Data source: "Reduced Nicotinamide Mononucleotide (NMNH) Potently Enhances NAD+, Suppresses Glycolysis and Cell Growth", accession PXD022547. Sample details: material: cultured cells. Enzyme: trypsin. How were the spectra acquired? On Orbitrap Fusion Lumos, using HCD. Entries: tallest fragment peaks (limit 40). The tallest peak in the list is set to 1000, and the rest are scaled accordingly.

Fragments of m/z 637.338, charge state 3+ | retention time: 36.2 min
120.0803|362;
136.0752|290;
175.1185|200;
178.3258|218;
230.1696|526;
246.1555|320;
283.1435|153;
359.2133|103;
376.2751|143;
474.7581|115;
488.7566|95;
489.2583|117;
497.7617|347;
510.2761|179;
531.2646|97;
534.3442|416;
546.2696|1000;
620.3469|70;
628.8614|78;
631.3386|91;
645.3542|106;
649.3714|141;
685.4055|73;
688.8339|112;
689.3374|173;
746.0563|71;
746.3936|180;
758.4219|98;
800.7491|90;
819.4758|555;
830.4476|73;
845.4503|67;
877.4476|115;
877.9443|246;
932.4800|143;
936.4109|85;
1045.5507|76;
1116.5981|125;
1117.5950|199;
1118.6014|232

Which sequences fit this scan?
1) (+229.16)-EFRGQEN(+0.98)GLDGTK(+229.16) [99%]

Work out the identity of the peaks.
376.2751 -> y1, 534.3442 -> y3, 649.3714 -> y4, 819.4758 -> y6, 359.2133 -> b1, 488.7566 -> b6^2, 546.2696 -> b7^2, 688.8339 -> b10^2, 645.3542 -> b3-NH3, 631.3386 -> p-H2O^3, 489.2583 -> internal-FRGQ, 120.0803 -> imm(F), 230.1696 -> tag ion, 689.3374 -> b10^2 isotope